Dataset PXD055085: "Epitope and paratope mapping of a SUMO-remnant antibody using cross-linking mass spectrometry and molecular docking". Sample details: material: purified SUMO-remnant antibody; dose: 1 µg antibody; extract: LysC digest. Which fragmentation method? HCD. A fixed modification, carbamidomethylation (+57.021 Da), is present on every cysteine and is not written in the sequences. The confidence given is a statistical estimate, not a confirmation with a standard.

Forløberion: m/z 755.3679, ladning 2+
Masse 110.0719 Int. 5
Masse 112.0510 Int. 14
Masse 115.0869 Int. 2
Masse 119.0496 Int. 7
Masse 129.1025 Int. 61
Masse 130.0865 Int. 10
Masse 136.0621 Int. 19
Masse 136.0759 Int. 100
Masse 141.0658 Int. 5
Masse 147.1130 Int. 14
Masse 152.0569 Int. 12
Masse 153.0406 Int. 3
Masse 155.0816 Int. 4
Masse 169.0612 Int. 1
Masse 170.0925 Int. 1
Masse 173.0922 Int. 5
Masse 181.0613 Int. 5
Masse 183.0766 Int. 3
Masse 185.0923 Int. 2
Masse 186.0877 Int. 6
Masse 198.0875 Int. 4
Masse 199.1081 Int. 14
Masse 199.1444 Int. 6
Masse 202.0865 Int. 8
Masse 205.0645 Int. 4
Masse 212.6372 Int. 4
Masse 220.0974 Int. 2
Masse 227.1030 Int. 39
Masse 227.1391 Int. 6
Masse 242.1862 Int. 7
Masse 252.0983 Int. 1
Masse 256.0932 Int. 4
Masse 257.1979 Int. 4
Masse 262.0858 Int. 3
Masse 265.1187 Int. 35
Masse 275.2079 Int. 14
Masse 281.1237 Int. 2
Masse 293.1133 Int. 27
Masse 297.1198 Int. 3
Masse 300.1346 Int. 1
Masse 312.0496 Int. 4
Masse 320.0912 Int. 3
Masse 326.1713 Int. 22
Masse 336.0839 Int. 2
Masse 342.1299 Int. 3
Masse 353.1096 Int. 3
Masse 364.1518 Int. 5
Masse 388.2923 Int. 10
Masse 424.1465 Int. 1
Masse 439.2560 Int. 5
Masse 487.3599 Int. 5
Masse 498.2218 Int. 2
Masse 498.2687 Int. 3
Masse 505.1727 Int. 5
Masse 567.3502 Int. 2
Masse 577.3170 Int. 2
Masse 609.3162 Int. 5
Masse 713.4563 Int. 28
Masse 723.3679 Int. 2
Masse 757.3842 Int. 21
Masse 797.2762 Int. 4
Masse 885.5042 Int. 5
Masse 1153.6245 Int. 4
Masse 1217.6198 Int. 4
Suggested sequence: YEANM[+15.9949]GDPEVLKK
Match probability: 99%
Mods: oxidation on M5
Elemental formula: C65H104N16O23S
Share of listed intensity explained: 72%
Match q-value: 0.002
Measured neutral mass: 1508.721 Da
Order taken from the database: Y1-E2, N4-M5, G6-D7, P8-E9
Peak identities: 129.1025 y1-H2O+, 130.0865 y1-NH3+, 136.0759 imm(Y), 147.1130 y1+, 186.0877 int AN, 199.1081 int PE-CO, 205.0645 int M[+15.9949]G, 227.1030 int PE, 242.1862 int LK, 257.1979 y2-H2O+, 262.0858 int NM[+15.9949], 265.1187 a2+, 275.2079 y2+, 293.1133 b2+, 320.0912 int M[+15.9949]GD, 326.1713 int PEV, 342.1299 int DPE, 364.1518 b3+, 388.2923 y3+, 439.2560 int PEVL, 487.3599 y4+, 567.3502 int PEVLK, 577.3170 y11-CH4SO++, 609.3162 y11++, 713.4563 y6+, 723.3679 precursor-CH4SO++, 797.2762 b7+, 885.5042 y8+, 1153.6245 y11-CH4SO+, 1217.6198 y11+